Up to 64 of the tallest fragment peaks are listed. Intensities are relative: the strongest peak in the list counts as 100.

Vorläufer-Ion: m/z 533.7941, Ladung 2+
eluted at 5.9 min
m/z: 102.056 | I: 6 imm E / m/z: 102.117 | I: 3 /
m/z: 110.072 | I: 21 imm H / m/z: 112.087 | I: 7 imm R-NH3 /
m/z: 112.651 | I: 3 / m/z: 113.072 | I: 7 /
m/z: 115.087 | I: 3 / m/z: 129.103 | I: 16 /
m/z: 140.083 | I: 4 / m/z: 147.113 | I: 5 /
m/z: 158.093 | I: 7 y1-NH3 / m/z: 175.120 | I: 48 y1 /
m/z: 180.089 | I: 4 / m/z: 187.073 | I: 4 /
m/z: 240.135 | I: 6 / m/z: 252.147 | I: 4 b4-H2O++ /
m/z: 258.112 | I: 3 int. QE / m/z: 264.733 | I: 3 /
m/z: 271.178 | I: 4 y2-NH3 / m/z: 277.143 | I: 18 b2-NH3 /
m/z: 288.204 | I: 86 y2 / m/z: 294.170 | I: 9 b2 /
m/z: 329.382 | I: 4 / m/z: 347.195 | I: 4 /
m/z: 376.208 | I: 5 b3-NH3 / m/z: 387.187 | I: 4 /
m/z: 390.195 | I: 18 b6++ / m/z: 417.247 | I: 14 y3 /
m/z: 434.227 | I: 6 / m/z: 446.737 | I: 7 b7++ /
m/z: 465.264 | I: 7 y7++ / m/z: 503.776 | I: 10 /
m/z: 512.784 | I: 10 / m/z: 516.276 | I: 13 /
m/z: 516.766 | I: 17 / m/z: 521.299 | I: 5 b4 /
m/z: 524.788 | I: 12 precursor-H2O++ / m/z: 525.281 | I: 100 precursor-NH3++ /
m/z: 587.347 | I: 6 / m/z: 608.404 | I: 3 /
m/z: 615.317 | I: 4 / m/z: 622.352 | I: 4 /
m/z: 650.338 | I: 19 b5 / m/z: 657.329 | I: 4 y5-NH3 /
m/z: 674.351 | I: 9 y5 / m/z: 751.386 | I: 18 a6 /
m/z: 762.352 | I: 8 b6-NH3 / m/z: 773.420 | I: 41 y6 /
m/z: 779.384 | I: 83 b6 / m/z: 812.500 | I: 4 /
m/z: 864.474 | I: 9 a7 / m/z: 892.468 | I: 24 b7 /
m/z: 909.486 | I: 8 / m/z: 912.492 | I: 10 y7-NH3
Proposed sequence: HRVQEELR
Assignment confidence: almost certain, 99%
Alternative assignments: none found
Molecular formula: C44H75N17O14 | Precursor error: +5.3 ppm | Cleavages seen: 7 of 7 | Source protein: Chaperone protein ClpB (clpB, A0A8S0WGE1) | Precursor neutral mass: 1065.574 Da

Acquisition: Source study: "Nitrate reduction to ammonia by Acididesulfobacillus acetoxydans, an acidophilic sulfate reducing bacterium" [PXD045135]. Sample: Acididesulfobacillus acetoxydans. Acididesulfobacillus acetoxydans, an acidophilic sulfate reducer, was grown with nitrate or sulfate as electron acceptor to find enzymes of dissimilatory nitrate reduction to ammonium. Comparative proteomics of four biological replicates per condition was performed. The digestion used trypsin. The instrument in this experiment was Orbitrap Exploris 480; ions were fragmented by HCD.